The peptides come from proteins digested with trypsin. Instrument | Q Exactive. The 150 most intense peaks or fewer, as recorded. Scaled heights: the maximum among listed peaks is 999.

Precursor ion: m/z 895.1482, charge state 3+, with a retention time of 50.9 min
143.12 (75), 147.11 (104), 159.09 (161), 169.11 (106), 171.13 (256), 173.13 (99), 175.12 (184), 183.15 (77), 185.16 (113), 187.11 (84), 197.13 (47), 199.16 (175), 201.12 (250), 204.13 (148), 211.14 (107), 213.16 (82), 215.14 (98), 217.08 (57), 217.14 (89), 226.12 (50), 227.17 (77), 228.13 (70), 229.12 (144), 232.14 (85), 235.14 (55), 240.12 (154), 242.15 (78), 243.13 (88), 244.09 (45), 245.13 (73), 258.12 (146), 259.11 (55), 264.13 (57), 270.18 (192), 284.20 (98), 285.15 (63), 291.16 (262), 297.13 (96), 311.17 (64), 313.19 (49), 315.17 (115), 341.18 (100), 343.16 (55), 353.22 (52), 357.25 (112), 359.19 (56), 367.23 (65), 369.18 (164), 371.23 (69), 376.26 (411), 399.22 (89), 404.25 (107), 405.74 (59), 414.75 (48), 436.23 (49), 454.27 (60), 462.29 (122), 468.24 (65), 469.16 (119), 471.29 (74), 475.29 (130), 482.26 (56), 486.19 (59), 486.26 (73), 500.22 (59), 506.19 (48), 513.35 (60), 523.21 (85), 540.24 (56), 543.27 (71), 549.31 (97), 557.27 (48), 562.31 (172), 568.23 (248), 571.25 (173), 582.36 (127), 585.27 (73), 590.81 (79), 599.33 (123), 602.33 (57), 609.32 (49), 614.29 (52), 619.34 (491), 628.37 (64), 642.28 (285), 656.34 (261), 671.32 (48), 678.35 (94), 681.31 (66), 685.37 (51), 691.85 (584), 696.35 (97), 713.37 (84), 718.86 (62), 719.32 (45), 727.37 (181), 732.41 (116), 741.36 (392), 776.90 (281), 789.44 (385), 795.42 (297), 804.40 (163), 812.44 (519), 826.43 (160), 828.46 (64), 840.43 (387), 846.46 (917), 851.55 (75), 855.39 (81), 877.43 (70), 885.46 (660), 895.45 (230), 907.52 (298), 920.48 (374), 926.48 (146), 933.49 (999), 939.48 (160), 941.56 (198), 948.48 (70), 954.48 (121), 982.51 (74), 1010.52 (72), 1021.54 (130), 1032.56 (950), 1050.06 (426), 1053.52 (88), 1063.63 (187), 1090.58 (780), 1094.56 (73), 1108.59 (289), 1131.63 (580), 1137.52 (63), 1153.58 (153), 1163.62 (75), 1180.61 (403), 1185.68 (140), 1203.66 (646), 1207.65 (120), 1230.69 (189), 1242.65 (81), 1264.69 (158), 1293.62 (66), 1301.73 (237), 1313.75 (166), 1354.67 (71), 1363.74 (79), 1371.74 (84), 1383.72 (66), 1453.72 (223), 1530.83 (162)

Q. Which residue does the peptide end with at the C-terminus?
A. Lysine, K.

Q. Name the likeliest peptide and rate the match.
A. GLVESLNVPAAEMAAVVVSGGIGSALSGK
Estimated confidence: 0.99

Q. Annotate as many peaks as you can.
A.
y11	933.49
y12	1032.56
y10	846.46
y24-H2O++	1090.58
y13	1131.63
b8	812.44
y7	619.34
b12	1180.61
y9	789.44
b8-NH3	795.42
y3	291.16
internal-SL	201.12
y15	1301.73
b15	1453.72
b3	270.18
y14	1230.69
internal-PAAEMA	571.25
y6	562.31
internal-PAAE	369.18
y2	204.13
internal-VE	229.12
y5	475.29
b6	599.33
y8	732.41
internal-SLN	315.17
internal-LV-CO	185.16
y4	404.25
y1	147.11
internal-SL-CO	173.13
b7-NH3	696.35
b4	399.22
y2-NH3	187.11
b7	713.37
internal-LV	213.16
internal-AAV	242.15
a2	143.12
b5	486.26
internal-LN	228.13
b5-H2O	468.24
y10-H2O	828.46
internal-NVP	311.17
internal-GGIG	285.15
internal-PAAEM	500.22
internal-ES	217.08
internal-SALS	359.19
internal-VP	197.13
Probably co-isolated: RISGTLLSLMIQYVSNPDLPQPLK, 3+, precursor 895.16. Ions: y3 357.25, y5 582.36, y8 907.52, y10 1108.59, y11 1207.65, b12 1313.75